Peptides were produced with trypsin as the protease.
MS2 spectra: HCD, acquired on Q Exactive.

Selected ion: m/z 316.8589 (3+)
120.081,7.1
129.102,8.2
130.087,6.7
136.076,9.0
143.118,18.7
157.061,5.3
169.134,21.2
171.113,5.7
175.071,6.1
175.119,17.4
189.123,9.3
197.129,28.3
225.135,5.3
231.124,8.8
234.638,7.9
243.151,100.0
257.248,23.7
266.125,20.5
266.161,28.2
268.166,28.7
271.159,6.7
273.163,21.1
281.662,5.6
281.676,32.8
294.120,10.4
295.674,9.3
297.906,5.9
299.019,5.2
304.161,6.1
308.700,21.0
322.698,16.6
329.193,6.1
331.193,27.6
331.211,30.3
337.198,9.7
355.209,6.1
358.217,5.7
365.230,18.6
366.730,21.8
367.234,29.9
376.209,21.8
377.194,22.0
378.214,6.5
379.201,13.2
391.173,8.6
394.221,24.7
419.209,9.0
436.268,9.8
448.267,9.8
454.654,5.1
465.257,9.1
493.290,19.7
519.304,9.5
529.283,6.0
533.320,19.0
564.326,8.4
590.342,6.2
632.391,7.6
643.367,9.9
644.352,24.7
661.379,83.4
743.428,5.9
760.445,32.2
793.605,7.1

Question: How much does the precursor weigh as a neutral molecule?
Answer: Neutral mass = 3 × (m/z − 1.00728) = 947.555 Da.

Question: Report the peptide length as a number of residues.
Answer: It contains 9 residues.

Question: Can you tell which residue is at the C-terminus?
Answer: It is alanine (A).

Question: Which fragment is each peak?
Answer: {"171.113": "y2-H2O+", "189.123": "y2+", "266.161": "b2+", "268.166": "PVA internal", "295.674": "b5++", "331.193": "b6++", "367.234": "PVAV internal", "376.209": "b3-H2O+", "377.194": "b3-NH3+", "394.221": "b3+", "590.342": "b5+", "643.367": "b6-H2O+", "644.352": "b6-NH3+", "661.379": "b6+", "760.445": "b7+"}

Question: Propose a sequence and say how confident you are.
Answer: KHQPVAVVA
P(correct): 0.98

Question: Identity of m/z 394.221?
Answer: You are looking at b3+ at m/z 394.221, which corresponds to the first 3 residues (KHQ), charge 1+.

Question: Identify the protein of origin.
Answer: Light-harvesting protein (THSYN_31030, A0A2K8UJL2), residues 67 to 75.

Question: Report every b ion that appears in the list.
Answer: b2, b3, b5, b6 and b7.